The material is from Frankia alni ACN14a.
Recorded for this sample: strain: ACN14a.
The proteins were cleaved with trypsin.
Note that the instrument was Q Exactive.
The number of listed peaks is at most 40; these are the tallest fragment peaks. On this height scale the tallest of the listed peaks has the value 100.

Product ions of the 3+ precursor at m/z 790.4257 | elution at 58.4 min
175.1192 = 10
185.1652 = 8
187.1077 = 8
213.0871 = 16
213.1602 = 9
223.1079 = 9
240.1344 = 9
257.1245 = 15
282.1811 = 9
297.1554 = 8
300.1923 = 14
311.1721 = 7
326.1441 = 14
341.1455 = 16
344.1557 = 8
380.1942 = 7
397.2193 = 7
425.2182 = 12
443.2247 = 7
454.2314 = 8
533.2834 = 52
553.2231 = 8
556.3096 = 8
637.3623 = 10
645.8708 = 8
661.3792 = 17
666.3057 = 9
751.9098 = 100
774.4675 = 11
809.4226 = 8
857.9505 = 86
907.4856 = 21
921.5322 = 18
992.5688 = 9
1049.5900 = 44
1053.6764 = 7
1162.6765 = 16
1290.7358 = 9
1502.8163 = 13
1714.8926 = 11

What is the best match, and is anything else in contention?
AGQSVLVPDPDQLGAFLKPFGGR
Posterior probability: 99%

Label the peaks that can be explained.
m/z 175.12: y_1
m/z 185.17: int. VL-CO
m/z 187.11: int. SV
m/z 213.09: int. PD
m/z 213.16: int. VL
m/z 257.12: b_3
m/z 282.18: int. SVL-H2O
m/z 300.19: int. SVL
m/z 326.14: b_4-H2O
m/z 341.15: int. PDQ
m/z 344.16: b_4
m/z 425.22: b_5-H2O
m/z 443.22: b_5
m/z 454.23: int. PDQL
m/z 533.28: y_5
m/z 553.22: int. PDPDQ
m/z 556.31: b_6
m/z 637.36: b_7-H2O
m/z 645.87: y_12++
m/z 661.38: y_6
m/z 666.31: int. PDPDQL
m/z 751.91: y_14++
m/z 774.47: y_7
m/z 809.42: y_15++
m/z 857.95: y_16++
m/z 907.49: y_17++
m/z 921.53: y_8
m/z 992.57: y_9
m/z 1049.59: y_10
m/z 1162.68: y_11
m/z 1290.74: y_12
m/z 1502.82: y_14
m/z 1714.89: y_16

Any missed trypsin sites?
None present.

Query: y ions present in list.
y1, y5, y6, y7, y8, y9, y10, y11, y12, y14, y15, y16 and y17.

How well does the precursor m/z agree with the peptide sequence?
Calculated m/z 790.4253 implies an error of +0.6 ppm.